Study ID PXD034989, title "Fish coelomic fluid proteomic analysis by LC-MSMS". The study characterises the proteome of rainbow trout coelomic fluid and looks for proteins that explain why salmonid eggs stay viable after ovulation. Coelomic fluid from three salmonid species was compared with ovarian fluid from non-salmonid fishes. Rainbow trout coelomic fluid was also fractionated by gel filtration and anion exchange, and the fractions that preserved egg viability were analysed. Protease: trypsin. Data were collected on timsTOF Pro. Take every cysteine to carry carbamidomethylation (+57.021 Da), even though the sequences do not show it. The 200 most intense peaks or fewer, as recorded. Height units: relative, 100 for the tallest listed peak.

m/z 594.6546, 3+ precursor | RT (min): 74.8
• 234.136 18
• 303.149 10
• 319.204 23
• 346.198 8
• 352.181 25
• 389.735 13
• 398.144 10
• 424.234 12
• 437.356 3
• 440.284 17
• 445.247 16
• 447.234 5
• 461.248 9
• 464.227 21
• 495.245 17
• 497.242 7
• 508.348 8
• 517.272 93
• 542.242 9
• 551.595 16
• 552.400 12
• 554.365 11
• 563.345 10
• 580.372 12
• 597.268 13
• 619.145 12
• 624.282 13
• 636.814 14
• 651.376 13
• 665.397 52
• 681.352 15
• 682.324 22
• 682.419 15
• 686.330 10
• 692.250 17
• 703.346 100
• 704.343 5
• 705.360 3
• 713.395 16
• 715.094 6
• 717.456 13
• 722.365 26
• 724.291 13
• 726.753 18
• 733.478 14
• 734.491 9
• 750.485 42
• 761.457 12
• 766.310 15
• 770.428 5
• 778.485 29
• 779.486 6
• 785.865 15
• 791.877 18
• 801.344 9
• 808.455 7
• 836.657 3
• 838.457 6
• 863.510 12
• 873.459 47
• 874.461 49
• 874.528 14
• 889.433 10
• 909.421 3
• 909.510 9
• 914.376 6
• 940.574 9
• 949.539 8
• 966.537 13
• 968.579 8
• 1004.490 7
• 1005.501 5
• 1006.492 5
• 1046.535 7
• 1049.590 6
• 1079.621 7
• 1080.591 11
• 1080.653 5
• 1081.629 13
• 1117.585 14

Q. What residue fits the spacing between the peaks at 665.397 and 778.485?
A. Gap: 113.088 | Match: leucine or isoleucine (L/I) | Residue mass: 113.084

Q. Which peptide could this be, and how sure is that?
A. KLPTPQLMGLWGEGVR - fairly high

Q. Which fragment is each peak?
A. 703.346 y6; 517.272 y5; 665.397 b6; 874.461 y8 isotope; 873.459 y8; 750.485 a7; 778.485 b7; 722.365 y13^2+; 352.181 y6^2+; 440.284 b4; 1117.585 y10; 966.537 b9; 389.735 b7^2+; 761.457 b7-NH3; 686.330 y6-NH3; 909.510 b8; 1004.490 y9; 1079.621 b10; 779.486 b7 isotope; 1005.501 y9 isotope

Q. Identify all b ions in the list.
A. b4, b6, b7, b8, b9 and b10.